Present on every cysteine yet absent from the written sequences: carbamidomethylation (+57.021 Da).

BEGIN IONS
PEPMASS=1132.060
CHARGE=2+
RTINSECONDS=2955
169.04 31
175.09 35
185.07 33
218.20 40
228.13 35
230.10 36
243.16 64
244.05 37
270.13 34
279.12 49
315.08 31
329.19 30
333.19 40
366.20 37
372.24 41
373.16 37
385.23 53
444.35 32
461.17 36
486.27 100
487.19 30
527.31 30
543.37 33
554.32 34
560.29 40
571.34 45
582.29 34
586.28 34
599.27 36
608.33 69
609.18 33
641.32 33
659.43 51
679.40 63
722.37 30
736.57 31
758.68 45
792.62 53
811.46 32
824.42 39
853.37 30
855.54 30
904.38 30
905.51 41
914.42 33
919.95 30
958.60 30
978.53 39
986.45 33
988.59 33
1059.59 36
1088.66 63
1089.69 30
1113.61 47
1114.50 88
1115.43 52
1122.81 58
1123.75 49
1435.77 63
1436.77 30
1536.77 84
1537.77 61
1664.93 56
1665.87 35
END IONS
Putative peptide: LEENIKTAEEQGELAFQDAK - 99%
Molecular formula: C97H155N25O37
Intensity explained: 42%
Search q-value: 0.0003
Ions assigned:
| m/z | ion |
|---|---|
| 218.20 | y2 |
| 243.16 | b2 |
| 333.19 | y3 |
| 372.24 | b3 |
| 461.17 | y4 |
| 486.27 | b4 |
| 487.19 | b4 iso1 |
| 582.29 | b5-NH3 |
| 599.27 | b5 |
| 608.33 | y5 |
| 609.18 | y5 iso1 |
| 679.40 | y6 |
| 736.57 | b13++ |
| 792.62 | y7 |
| 811.46 | b7-NH3 |
| 978.53 | y9 |
| 1122.81 | parent-H2O++ |
| 1435.77 | y13 |
| 1436.77 | y13 iso1 |
| 1536.77 | y14 |
| 1537.77 | y14 iso1 |
| 1664.93 | y15 |
| 1665.87 | y15 iso1 |

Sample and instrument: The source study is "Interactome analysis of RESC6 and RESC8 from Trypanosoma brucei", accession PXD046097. Sample organism: Trypanosoma brucei. Recorded for this sample: strain: procyclic form 29-13; material: mitochondrial extract; extract: streptavidin pulldown of biotinylated proteins; genotype: RESC6-TurboID, RESC14 RNAi. The proteins were cleaved with trypsin. The measurements used Orbitrap Fusion Lumos as the mass spectrometer and HCD for fragmentation. The fragment scans are low resolution (about ±0.5 m/z).